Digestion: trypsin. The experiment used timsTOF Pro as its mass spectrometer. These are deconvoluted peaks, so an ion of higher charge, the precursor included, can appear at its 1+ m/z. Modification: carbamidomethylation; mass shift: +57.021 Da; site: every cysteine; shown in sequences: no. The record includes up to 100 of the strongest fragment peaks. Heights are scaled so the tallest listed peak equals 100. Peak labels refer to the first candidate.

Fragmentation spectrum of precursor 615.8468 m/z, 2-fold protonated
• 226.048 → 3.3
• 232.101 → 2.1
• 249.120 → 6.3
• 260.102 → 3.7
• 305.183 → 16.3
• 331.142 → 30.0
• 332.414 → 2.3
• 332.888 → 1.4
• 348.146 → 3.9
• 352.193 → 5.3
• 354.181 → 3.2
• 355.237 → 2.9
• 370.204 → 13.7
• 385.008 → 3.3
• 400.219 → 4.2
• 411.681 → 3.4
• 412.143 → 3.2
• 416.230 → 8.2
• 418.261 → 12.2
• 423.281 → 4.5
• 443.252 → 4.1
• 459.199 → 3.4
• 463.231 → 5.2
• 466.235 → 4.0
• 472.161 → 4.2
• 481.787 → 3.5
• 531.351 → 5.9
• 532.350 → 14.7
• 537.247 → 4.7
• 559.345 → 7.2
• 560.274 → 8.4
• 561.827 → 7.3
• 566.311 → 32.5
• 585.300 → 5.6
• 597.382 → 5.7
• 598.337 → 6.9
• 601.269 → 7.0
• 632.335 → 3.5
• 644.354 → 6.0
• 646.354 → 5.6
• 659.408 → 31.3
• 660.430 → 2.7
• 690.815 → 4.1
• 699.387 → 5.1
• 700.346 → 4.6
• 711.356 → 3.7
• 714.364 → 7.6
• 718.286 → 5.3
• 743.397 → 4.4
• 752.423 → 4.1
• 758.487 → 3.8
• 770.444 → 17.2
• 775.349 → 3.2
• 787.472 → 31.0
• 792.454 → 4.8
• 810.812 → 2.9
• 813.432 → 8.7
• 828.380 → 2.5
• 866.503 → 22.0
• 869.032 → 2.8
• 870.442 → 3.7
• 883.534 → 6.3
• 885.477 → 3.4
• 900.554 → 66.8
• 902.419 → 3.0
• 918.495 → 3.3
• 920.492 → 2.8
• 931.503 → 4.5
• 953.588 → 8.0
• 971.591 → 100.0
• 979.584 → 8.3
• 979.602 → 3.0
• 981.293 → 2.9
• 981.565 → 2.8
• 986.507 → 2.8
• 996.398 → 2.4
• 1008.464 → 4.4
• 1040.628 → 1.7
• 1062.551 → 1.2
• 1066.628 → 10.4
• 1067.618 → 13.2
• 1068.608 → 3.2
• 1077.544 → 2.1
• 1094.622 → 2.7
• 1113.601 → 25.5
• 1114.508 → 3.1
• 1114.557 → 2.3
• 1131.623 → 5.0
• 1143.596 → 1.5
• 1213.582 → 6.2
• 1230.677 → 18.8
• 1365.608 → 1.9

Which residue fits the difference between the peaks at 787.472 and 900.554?
The step is 113.082; leucine or isoleucine (L/I) has residue mass 113.084 and matches it.

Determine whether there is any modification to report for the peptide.
No modification to report.

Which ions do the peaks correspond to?
305.183 y3
418.261 y4
531.351 y5
659.408 y6
787.472 y7
900.554 y8
971.591 y9
1131.623 y10
566.311 y10^2
331.142 b3
700.346 b6
813.432 b7
770.444 y7-NH3
883.534 y8-NH3
953.588 y9-H2O
1113.601 y10-H2O
355.237 QIL internal

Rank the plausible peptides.
VCALQQILGTK, 99%

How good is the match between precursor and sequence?
Theoretical m/z = 615.8474, thus error = -0.9 ppm.